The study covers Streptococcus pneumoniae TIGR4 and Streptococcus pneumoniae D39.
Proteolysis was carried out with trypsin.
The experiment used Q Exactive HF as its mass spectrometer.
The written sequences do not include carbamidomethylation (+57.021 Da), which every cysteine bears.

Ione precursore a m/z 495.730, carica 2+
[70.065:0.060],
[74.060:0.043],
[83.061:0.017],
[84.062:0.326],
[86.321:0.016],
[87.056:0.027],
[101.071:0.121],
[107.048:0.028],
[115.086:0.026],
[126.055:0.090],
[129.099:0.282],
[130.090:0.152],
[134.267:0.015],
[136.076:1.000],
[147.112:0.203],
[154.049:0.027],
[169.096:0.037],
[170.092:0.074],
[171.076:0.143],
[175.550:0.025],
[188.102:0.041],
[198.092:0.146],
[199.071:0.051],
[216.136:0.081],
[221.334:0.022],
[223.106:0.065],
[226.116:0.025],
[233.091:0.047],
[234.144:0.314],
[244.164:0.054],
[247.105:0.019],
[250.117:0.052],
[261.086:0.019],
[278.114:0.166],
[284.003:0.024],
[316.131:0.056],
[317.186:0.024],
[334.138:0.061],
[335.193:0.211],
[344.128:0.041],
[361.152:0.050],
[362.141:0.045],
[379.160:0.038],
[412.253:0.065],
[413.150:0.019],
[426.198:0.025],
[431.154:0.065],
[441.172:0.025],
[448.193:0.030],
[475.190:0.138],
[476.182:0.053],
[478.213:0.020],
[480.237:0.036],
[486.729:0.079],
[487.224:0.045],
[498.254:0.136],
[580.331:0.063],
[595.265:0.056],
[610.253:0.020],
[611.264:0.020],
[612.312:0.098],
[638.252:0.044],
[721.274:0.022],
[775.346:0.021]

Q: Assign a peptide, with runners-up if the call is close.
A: QSYNYTSK, 99%

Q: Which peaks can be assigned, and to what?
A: 74.060 (immonium T), 87.056 (immonium N), 101.071 (a1), 136.076 (immonium Y), 147.112 (y1), 188.102 (a2), 199.071 (b2-NH3), 216.136 (y2-H2O), 234.144 (y2), 250.117 (internal YN-CO), 278.114 (internal YN), 335.193 (y3), 361.152 (b3-H2O), 379.160 (b3), 441.172 (internal YNY), 475.190 (b4-H2O), 498.254 (y4), 595.265 (y5-NH3), 638.252 (b5-H2O)

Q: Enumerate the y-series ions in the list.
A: y1, y2, y3 and y4.